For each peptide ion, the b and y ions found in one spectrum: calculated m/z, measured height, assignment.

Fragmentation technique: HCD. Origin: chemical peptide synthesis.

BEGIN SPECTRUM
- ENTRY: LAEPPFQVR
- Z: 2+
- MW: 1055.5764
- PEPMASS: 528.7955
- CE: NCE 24
Product m/z | Relative intensity | ion
---: | ---: | ---:
175.119 | 3 | y1
185.128 | 27 | b2
274.187 | 4 | y2
314.171 | 14 | b3
323.687 | 12 | y5 2+
372.214 | 100 | y6 2+
402.246 | 3 | y3
411.224 | 1 | b4
436.735 | 4 | y7 2+
549.314 | 2 | y4
646.367 | 16 | y5
743.420 | 53 | y6
872.462 | 11 | y7
943.500 | 4 | y8
END SPECTRUM

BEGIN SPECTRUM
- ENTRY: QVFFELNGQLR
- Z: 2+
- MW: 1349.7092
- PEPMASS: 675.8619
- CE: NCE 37
Product m/z | Relative intensity | ion
---: | ---: | ---:
175.119 | 33 | y1
228.134 | 32 | b2
288.203 | 6 | y2
375.203 | 11 | b3
416.262 | 3 | y3
473.283 | 21 | y4
587.326 | 42 | y5
700.410 | 72 | y6
829.453 | 66 | y7
976.521 | 65 | y8
1123.589 | 100 | y9
1222.658 | 6 | y10
END SPECTRUM

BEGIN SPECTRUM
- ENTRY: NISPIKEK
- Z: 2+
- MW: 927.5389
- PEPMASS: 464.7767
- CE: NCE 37
Product m/z | Relative intensity | ion
---: | ---: | ---:
147.113 | 11 | y1
228.134 | 51 | b2
276.155 | 22 | y2
307.697 | 18 | y5 2+
315.166 | 11 | b3
351.213 | 8 | y6 2+
404.250 | 66 | y3
517.334 | 16 | y4
614.387 | 58 | y5
701.419 | 100 | y6
814.503 | 3 | y7
END SPECTRUM

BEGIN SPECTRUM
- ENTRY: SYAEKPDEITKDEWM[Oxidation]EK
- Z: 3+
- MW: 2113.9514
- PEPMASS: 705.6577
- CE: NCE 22
Product m/z | Relative intensity | ion
---: | ---: | ---:
147.113 | 19 | y1
251.103 | 47 | b2
276.155 | 15 | y2
322.140 | 20 | b3
423.191 | 9 | y3
451.182 | 15 | b4
491.221 | 16 | y7 2+
541.745 | 22 | y8 2+
567.769 | 12 | b10 2+
598.287 | 16 | y9 2+
609.270 | 12 | y4
631.817 | 10 | b11 2+
662.808 | 49 | y10 2+
689.330 | 19 | b12 2+
753.852 | 14 | b13 2+
768.848 | 65 | y12 2+
791.357 | 26 | b7
832.895 | 38 | y13 2+
853.340 | 27 | y6
897.417 | 30 | y14 2+
920.400 | 19 | b8
932.935 | 100 | y15 2+
984.930 | 15 | b16 2+
1033.484 | 10 | b9
1082.482 | 8 | y8
1134.531 | 17 | b10
END SPECTRUM

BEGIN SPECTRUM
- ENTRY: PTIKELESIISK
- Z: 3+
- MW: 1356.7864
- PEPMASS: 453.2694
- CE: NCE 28
Product m/z | Relative intensity | ion
---: | ---: | ---:
147.113 | 29 | y1
199.108 | 23 | b2
220.647 | 1 | b4 2+
230.660 | 2 | y4 2+
234.145 | 67 | y2
274.176 | 2 | y5 2+
285.168 | 8 | b5 2+
312.192 | 5 | b3
341.710 | 18 | b6 2+
347.229 | 47 | y3
395.239 | 3 | y7 2+
406.232 | 14 | b7 2+
440.287 | 7 | b4
449.748 | 15 | b8 2+
460.313 | 15 | y4
506.290 | 10 | b9 2+
523.808 | 62 | y9 2+
547.345 | 74 | y5
562.832 | 1 | b10 2+
569.329 | 14 | b5
580.350 | 39 | y10 2+
606.348 | 2 | b11 2+
630.874 | 100 | y11 2+
676.388 | 44 | y6
682.413 | 9 | b6
789.472 | 24 | y7
811.456 | 7 | b7
898.488 | 24 | b8
918.514 | 33 | y8
1011.572 | 15 | b9
1046.609 | 19 | y9
END SPECTRUM

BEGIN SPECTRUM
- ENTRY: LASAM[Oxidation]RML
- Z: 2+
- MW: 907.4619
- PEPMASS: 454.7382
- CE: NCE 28
Product m/z | Relative intensity | ion
---: | ---: | ---:
132.102 | 6 | y1
185.128 | 35 | b2
272.160 | 4 | b3
319.162 | 3 | y5 2+
323.671 | 2 | b6 2+
362.678 | 9 | y6 2+
389.191 | 5 | b7 2+
398.196 | 4 | y7 2+
419.243 | 4 | y3
566.279 | 16 | y4
637.316 | 17 | y5
724.348 | 100 | y6
777.375 | 7 | b7
795.385 | 40 | y7
END SPECTRUM

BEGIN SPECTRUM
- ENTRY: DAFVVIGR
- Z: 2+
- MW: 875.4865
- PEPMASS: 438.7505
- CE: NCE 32
Product m/z | Relative intensity | ion
---: | ---: | ---:
175.119 | 15 | y1
187.071 | 23 | b2
232.140 | 11 | y2
334.140 | 22 | b3
345.224 | 26 | y3
433.208 | 5 | b4
444.293 | 100 | y4
543.361 | 73 | y5
690.430 | 33 | y6
END SPECTRUM

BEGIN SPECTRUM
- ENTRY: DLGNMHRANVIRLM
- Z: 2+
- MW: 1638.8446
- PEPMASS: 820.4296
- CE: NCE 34
Product m/z | Relative intensity | ion
---: | ---: | ---:
150.058 | 2 | y1
229.118 | 6 | b2
263.142 | 4 | y2
286.140 | 3 | b3
400.183 | 5 | b4
419.243 | 6 | y3
505.235 | 11 | b9 2+
531.223 | 2 | b5
532.328 | 4 | y4
554.769 | 11 | b10 2+
555.322 | 3 | y9 2+
611.311 | 5 | b11 2+
620.842 | 3 | y10 2+
631.396 | 3 | y5
668.282 | 2 | b6
677.863 | 1 | y11 2+
689.362 | 28 | b12 2+
706.374 | 4 | y12 2+
745.439 | 5 | y6
745.904 | 6 | b13 2+
762.916 | 100 | y13 2+
816.476 | 15 | y7
824.383 | 3 | b7
1009.463 | 3 | b9
1108.532 | 4 | b10
1221.616 | 2 | b11
END SPECTRUM

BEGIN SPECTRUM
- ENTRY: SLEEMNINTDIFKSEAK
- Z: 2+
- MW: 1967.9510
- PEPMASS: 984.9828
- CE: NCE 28
Product m/z | Relative intensity | ion
---: | ---: | ---:
147.113 | 5 | y1
201.123 | 35 | b2
218.150 | 26 | y2
330.166 | 35 | b3
434.225 | 48 | y4
459.209 | 47 | b4
562.320 | 22 | y5
590.249 | 9 | b5
690.362 | 11 | y12 2+
704.292 | 27 | b6
709.388 | 42 | y6
755.882 | 38 | y13 2+
817.376 | 39 | b7
820.403 | 48 | y14 2+
822.472 | 20 | y7
876.411 | 7 | b15 2+
884.925 | 45 | y15 2+
937.499 | 9 | y8
941.467 | 8 | y16 2+
1038.547 | 29 | y9
1152.589 | 100 | y10
1265.674 | 40 | y11
1379.717 | 50 | y12
1510.757 | 10 | y13
END SPECTRUM

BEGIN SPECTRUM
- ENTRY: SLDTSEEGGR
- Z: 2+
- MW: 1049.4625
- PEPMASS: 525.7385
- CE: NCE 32
Product m/z | Relative intensity | ion
---: | ---: | ---:
175.119 | 2 | y1
201.123 | 30 | b2
289.162 | 10 | y3
316.150 | 11 | b3
417.198 | 3 | b4
418.204 | 12 | y4
547.247 | 14 | y5
634.279 | 30 | y6
735.327 | 37 | y7
850.354 | 100 | y8
END SPECTRUM

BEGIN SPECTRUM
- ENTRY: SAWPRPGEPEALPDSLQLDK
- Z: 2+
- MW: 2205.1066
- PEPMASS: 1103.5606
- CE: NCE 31
Product m/z | Relative intensity | ion
---: | ---: | ---:
147.113 | 12 | y1
262.140 | 24 | y2
345.156 | 3 | b3
375.224 | 26 | y3
503.282 | 18 | y4
589.783 | 7 | b11 2+
598.310 | 15 | b5
616.366 | 7 | y5
646.325 | 9 | b12 2+
703.398 | 29 | y6
795.881 | 10 | b15 2+
852.423 | 3 | b16 2+
881.426 | 31 | b8
915.478 | 53 | y8
916.452 | 9 | b17 2+
931.486 | 25 | y17 2+
972.994 | 8 | b18 2+
1024.526 | 16 | y18 2+
1028.562 | 7 | y9
1030.508 | 4 | b19 2+
1099.599 | 2 | y10
1107.522 | 18 | b10
1178.559 | 18 | b11
1291.643 | 100 | b12
1325.695 | 13 | y12
1503.723 | 29 | b14
1590.755 | 4 | b15
1703.839 | 15 | b16
1831.897 | 7 | b17
END SPECTRUM

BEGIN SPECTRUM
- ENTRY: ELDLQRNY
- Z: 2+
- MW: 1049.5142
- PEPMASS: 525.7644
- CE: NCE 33
Product m/z | Relative intensity | ion
---: | ---: | ---:
182.081 | 30 | y1
243.134 | 7 | b2
296.124 | 2 | y2
347.188 | 2 | y5 2+
358.161 | 6 | b3
452.225 | 36 | y3
580.284 | 69 | y4
693.368 | 42 | y5
808.395 | 100 | y6
869.448 | 4 | b7
921.479 | 5 | y7
END SPECTRUM

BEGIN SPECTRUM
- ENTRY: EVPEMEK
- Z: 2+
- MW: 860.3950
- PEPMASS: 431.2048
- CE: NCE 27
Product m/z | Relative intensity | ion
---: | ---: | ---:
147.113 | 3 | y1
229.118 | 7 | b2
276.155 | 2 | y2
317.149 | 100 | y5 2+
407.196 | 10 | y3
536.238 | 7 | y4
633.291 | 60 | y5
END SPECTRUM